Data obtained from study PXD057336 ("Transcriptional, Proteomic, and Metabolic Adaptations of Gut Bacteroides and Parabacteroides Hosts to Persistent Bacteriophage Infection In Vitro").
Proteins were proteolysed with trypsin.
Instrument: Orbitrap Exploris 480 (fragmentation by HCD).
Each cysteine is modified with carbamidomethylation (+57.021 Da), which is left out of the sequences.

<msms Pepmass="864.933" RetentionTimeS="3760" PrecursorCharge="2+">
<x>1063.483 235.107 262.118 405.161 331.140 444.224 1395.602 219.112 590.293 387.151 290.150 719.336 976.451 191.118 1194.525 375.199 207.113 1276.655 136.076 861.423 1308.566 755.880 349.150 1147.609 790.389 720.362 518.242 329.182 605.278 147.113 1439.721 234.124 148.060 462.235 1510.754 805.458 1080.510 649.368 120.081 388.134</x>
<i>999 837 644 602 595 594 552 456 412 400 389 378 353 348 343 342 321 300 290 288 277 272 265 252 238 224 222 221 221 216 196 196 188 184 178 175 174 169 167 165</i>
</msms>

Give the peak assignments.
147.113 (y1+ +K), 805.458 (y6+), 1147.609 (y9+ +ENV), 1276.655 (y10+ +E), 1439.721 (y11+ +Y), 720.362 (y11++), 1510.754 (y12+ +A), 755.880 (y12++), 219.112 (b2+ +AF), 290.150 (b3+ +A), 1080.510 (b9+), 1063.483 (b9-NH3+), 191.118 (a2+), 120.081 (imm(F)), 136.076 (imm(Y))

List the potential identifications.
* AFAYEENVRPYLEK [firm, 99%]
Looks chimeric with: YAVSNMSDACAAIAER [z=2] - 235.107 (b2+), 375.199 (y3+), 790.389 (y7+), 861.423 (y8+), 976.451 (y9+), 1194.525 (y11+), 1308.566 (y12+), 1395.602 (y13+)